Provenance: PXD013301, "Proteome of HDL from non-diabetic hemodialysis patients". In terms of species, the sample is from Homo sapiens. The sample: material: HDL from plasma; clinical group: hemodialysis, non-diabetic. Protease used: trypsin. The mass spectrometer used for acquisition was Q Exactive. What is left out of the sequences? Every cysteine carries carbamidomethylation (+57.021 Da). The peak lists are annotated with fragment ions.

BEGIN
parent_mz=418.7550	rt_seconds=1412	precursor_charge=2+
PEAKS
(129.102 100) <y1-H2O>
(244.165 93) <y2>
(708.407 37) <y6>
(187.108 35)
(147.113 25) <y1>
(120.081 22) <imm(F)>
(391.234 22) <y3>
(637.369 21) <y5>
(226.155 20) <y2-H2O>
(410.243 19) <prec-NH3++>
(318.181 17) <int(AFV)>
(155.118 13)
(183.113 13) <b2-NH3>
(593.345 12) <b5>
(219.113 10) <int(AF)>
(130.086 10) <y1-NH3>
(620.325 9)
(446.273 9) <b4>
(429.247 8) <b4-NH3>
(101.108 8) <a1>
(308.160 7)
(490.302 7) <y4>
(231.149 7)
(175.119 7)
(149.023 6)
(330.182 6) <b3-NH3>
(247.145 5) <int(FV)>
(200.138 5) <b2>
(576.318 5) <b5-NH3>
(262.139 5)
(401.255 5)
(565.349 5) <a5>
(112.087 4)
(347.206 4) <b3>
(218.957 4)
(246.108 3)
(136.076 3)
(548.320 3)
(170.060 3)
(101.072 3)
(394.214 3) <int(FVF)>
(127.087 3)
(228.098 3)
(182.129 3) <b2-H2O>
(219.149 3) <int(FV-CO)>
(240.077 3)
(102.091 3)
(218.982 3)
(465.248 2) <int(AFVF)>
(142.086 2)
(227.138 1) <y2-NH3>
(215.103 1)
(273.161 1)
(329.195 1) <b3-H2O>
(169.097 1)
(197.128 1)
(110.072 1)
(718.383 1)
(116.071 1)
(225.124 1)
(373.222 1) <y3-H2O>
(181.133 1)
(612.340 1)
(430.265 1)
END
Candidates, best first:
- KAFVFPK	99%
Modifications: none
Calculated mass: 835.4956 Da
Bond coverage: 6 of 6
Protein: C-reactive protein (CRP, P02741)
Species: Homo sapiens